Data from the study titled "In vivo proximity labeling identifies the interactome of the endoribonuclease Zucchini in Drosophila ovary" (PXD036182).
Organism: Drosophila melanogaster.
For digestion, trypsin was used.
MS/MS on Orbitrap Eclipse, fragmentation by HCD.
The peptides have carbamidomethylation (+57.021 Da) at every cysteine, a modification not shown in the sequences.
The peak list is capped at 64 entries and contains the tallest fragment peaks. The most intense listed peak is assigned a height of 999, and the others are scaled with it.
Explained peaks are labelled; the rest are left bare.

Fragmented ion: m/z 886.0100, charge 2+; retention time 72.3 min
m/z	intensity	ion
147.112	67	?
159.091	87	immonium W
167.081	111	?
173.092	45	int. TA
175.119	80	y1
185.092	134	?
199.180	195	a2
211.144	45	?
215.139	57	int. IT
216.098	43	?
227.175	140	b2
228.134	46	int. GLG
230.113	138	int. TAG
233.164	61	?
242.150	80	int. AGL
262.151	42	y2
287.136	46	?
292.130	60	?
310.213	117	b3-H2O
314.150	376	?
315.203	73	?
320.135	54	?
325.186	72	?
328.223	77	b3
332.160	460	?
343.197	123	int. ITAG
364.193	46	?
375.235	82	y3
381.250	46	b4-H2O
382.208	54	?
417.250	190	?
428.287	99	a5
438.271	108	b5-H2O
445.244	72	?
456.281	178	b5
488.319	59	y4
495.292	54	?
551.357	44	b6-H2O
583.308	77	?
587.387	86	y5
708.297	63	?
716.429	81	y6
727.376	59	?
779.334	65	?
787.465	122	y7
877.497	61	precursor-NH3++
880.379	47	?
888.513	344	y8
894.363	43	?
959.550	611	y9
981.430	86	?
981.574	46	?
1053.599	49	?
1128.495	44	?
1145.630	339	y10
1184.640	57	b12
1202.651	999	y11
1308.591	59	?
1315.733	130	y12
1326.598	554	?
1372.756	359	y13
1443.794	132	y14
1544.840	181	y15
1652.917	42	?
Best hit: LITAGLGWATAEVILSR
Confidence in the match: 99%
Modifications: none | Calculated monoisotopic mass: 1770.0040 Da | Matched intensity: 62% | Bond coverage: 15 of 16 | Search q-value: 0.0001 | Protein match: BOS complex subunit TMEM147 (anon-35Fc, Q9V3I6) | Measured neutral mass: 1770.005 Da